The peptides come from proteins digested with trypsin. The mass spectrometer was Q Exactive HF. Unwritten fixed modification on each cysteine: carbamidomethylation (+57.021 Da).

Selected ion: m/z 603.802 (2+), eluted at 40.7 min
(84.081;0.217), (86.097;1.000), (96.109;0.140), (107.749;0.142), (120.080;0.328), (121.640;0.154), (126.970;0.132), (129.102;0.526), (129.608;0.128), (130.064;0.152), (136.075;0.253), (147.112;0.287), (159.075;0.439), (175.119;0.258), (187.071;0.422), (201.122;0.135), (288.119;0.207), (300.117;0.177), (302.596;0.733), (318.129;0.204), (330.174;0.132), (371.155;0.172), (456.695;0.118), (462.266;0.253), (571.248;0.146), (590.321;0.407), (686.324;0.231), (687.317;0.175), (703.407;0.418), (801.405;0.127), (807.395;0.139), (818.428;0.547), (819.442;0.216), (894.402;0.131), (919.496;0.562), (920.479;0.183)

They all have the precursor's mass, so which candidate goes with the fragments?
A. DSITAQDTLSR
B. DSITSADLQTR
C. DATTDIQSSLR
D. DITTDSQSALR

(C)
b and y ions matched: 1 for A, 1 for B, 8 for C and 1 for D.

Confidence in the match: 99%
Explained peaks: 86.10 -> imm L/I, 159.08 -> a2, 175.12 -> y1, 187.07 -> b2, 201.12 -> internal SL, 288.12 -> b3, 300.12 -> internal TTD-18, 318.13 -> internal TTD, 371.16 -> b4-18, 462.27 -> y4, 590.32 -> y5, 703.41 -> y6, 801.41 -> y7-17, 818.43 -> y7, 919.50 -> y8